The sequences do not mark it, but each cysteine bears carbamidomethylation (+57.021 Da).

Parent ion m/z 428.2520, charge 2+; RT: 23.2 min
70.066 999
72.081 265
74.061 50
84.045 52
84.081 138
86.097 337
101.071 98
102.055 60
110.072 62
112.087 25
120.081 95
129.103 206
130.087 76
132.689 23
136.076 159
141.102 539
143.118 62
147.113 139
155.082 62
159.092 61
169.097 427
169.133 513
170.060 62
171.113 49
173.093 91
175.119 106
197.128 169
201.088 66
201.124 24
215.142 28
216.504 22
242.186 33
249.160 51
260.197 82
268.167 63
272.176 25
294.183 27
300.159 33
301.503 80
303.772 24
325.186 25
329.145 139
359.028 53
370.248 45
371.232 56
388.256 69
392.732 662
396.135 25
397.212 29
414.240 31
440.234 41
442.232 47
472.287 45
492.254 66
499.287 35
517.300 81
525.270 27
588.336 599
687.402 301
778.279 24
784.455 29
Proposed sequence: APVAEQLK
Assignment confidence: very strong
Elemental formula: C38H66N10O12
Cleavages seen: 7 of 7
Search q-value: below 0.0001
Neutral mass: 854.489 Da
Stretches of unproven order: none
Marked peaks:
147.113: y1+ +K
260.197: y2+ +L
388.256: y3+ +Q
517.300: y4+ +E
588.336: y5+ +A
687.402: y6+ +V
784.455: y7+ +P
392.732: y7++
169.097: b2+ +AP
268.167: b3+ +V
129.103: y1-H2O+
130.087: y1-NH3+
242.186: y2-H2O+
370.248: y3-H2O+
371.232: y3-NH3+
499.287: y4-H2O+
141.102: a2+
143.118: internal VA-CO
169.133: internal PV-CO
171.113: internal VA
173.093: internal AE-CO
197.128: internal PV
201.088: internal AE
329.145: internal AEQ
442.232: internal AEQL
525.270: internal PVAEQ
70.066: Imm-P
72.081: Imm-V
84.045: Imm-E-H2O
84.081: Imm-K-NH3
86.097: Imm-L/I
101.071: Imm-Q
102.055: Imm-E

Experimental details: Biological source: Streptomyces peucetius subsp. caesius. The peptides result from digestion with trypsin. Fragmentation by HCD; spectra measured on Q Exactive HF.